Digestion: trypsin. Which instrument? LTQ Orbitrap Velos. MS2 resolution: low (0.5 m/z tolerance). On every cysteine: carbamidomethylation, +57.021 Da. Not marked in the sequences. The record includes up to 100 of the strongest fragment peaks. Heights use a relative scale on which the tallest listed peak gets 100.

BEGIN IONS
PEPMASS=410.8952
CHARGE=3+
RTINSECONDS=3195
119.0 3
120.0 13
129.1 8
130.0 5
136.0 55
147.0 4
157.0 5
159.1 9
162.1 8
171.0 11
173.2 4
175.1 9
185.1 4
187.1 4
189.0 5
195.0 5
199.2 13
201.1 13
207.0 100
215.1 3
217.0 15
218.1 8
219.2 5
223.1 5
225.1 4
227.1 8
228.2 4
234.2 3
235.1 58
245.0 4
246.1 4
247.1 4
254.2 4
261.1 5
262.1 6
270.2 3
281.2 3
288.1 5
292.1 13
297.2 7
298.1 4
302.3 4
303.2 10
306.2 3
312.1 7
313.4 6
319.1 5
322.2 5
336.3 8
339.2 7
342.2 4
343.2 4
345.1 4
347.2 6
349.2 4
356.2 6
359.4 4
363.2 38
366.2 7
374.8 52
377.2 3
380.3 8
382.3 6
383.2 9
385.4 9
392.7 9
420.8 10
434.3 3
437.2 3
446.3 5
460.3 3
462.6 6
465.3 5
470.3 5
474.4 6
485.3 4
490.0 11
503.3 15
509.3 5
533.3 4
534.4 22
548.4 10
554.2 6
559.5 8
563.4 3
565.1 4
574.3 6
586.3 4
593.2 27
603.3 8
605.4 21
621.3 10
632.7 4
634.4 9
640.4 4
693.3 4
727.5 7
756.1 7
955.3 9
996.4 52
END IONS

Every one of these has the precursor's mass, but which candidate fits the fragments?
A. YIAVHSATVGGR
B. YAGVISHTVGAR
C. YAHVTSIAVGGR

B fits best. The counts of b and y ions that match are 6 for A, 12 for B and 7 for C.

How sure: 99%
Fragment assignments: immonium Y 136.0; y1 175.1; a2 207.0; b2-H2O 217.0; b2 235.1; y2 246.1; b3 292.1; y3 303.2; a4 363.2; y8²⁺ 420.8; y9²⁺ 470.3; y5-H2O 485.3; y10-H2O²⁺ 490.0; y5 503.3; y11²⁺ 534.4; y6 640.4; y7 727.5; y10 996.4